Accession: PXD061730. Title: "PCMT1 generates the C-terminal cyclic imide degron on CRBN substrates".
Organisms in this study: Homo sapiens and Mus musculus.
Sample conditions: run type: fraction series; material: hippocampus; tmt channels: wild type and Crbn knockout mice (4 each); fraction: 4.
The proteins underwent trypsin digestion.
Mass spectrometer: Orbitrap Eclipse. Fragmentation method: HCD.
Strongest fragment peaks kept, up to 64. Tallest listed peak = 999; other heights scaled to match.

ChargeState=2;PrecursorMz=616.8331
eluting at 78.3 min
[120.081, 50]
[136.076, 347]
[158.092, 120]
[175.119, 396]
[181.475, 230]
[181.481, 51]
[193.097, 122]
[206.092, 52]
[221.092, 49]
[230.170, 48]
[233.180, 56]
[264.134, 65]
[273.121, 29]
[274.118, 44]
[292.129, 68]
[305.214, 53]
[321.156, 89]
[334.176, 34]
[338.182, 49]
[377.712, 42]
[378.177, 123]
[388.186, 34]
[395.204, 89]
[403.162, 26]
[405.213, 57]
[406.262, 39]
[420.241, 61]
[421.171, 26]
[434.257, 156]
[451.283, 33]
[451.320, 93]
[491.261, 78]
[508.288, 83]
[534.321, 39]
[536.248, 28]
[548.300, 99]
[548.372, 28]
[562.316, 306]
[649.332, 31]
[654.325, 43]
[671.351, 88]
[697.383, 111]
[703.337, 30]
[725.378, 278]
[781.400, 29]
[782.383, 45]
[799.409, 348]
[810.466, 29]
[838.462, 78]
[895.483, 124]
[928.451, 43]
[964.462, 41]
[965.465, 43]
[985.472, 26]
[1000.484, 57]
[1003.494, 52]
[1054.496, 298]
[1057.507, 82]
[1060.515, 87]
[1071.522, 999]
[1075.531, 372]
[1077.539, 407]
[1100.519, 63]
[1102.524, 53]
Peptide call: [+304.2071]-EQYLGYR
How sure: 99%
Modified residues: a TMTpro tag on the N-terminus; Calculated mass: 1231.6522 Da; Precursor error: -0.4 ppm; Intensity explained: 48%; Bond coverage: 6 of 6; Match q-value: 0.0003; Observed mass: 1231.652 Da; Residues whose order the peaks leave open: none
Ion assignments:
[120.081, 50] (?)
[136.076, 347] (Y immonium)
[158.092, 120] (y1-17)
[175.119, 396] (y1)
[181.475, 230] (?)
[181.481, 51] (?)
[193.097, 122] (int GY-28)
[206.092, 52] (?)
[221.092, 49] (int GY)
[230.170, 48] (?)
[233.180, 56] (?)
[264.134, 65] (int QY-28)
[273.121, 29] (?)
[274.118, 44] (?)
[292.129, 68] (int QY)
[305.214, 53] (whole tag)
[321.156, 89] (y2-17)
[334.176, 34] (int YLG)
[338.182, 49] (y2)
[377.712, 42] (?)
[378.177, 123] (y3-17)
[388.186, 34] (?)
[395.204, 89] (y3)
[403.162, 26] (?)
[405.213, 57] (int QYL)
[406.262, 39] (a1)
[420.241, 61] (?)
[421.171, 26] (?)
[434.257, 156] (b1)
[451.283, 33] (?)
[451.320, 93] (?)
[491.261, 78] (y4-17)
[508.288, 83] (y4)
[534.321, 39] (a2)
[536.248, 28] (?)
[548.300, 99] (?)
[548.372, 28] (?)
[562.316, 306] (b2)
[649.332, 31] (?)
[654.325, 43] (y5-17)
[671.351, 88] (y5)
[697.383, 111] (a3)
[703.337, 30] (?)
[725.378, 278] (b3)
[781.400, 29] (?)
[782.383, 45] (y6-17)
[799.409, 348] (y6)
[810.466, 29] (a4)
[838.462, 78] (b4)
[895.483, 124] (b5)
[928.451, 43] (?)
[964.462, 41] (?)
[965.465, 43] (?)
[985.472, 26] (?)
[1000.484, 57] (?)
[1003.494, 52] (?)
[1054.496, 298] (?)
[1057.507, 82] (?)
[1060.515, 87] (?)
[1071.522, 999] (?)
[1075.531, 372] (?)
[1077.539, 407] (?)
[1100.519, 63] (?)
[1102.524, 53] (?)